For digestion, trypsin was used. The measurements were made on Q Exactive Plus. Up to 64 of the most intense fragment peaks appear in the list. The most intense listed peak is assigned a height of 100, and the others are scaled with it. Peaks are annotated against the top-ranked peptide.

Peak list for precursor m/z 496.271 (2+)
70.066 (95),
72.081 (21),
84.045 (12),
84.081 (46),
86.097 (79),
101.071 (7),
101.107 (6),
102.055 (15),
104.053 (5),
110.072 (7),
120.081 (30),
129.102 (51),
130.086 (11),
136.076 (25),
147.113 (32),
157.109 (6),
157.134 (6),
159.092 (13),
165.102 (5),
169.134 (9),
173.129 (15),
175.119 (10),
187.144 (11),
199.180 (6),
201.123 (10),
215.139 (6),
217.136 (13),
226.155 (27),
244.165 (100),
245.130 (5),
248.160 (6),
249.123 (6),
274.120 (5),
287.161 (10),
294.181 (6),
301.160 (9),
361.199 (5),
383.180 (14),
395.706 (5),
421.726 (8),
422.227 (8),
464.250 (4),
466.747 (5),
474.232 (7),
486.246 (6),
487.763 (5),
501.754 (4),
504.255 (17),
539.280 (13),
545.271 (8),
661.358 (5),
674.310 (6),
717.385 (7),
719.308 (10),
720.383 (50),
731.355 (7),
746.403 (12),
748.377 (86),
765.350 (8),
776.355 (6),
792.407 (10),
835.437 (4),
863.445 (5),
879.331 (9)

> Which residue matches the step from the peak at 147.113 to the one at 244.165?
Gap 97.052: proline (P), residue mass 97.053.

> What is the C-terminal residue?
K (lysine).

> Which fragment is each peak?
70.066: immonium P, 84.081: immonium K-NH3, 101.107: immonium K, 120.081: immonium F, 129.102: y1-H2O, 130.086: y1-NH3, 136.076: immonium Y, 147.113: y1, 226.155: y2-H2O, 244.165: y2, 245.130: internal PF, 301.160: b5++, 486.246: b4-H2O, 504.255: b4, 720.383: a6, 731.355: b6-NH3, 748.377: b6, 835.437: y7

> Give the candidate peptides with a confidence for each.
RPYSPFPK 99%

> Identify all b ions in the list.
b4, b5 and b6.

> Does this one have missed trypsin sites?
None.

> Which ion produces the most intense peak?
Peak m/z 244.165 -> y2: the last 2 residues (PK), charge 1+.